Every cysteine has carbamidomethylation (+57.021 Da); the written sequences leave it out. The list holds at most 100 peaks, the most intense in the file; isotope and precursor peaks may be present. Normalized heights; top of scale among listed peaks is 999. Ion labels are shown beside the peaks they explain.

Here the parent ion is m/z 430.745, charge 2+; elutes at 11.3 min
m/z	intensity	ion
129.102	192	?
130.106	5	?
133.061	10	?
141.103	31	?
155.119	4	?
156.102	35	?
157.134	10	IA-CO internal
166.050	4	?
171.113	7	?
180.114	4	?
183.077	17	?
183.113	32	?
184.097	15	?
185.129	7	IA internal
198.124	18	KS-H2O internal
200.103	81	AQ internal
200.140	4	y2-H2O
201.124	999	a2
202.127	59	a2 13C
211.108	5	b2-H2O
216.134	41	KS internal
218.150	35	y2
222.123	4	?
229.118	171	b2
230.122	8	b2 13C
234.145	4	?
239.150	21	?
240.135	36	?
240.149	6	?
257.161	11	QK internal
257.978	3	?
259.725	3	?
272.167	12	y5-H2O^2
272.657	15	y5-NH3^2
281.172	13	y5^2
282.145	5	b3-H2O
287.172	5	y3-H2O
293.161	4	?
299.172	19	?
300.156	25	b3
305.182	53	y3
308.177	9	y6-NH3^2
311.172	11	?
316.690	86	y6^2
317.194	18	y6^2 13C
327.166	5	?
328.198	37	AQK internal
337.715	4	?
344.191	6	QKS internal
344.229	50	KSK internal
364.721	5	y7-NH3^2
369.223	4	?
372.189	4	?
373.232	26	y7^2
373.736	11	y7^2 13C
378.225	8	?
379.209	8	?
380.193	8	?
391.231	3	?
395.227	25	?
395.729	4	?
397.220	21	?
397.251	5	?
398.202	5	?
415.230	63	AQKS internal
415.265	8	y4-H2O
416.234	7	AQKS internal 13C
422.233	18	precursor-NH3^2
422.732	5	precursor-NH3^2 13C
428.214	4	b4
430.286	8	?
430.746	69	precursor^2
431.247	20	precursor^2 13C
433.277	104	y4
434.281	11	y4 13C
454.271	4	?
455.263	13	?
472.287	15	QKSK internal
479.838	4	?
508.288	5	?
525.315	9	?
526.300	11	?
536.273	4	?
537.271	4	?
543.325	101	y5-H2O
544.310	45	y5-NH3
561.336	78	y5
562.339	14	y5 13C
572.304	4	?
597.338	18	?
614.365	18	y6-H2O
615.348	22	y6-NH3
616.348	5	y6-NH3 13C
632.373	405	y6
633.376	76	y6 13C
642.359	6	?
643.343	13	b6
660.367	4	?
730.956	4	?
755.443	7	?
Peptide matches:
  DIAQKSKA - 0.99
Modifications: none | Chemical formula: C36H65N11O13 | Monoisotopic mass: 859.4763 Da | Bonds covered: 6 of 7 | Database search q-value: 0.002 | From protein: Keratin, type II cytoskeletal 1 (KRT1, P04264) | Order not shown by the fragments: K7-A8

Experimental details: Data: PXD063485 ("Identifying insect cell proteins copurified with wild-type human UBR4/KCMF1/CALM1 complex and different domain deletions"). The sample was taken from Trichoplusia ni. Conditions of this sample: strain: High Five cells; material: purified recombinant human UBR4/KCMF1/CALM1 complex with copurified insect proteins; extract: HisTrap affinity and size-exclusion purification. Protein cleavage by Asp-N. Mass spectrometer Orbitrap Exploris 480, fragmentation HCD.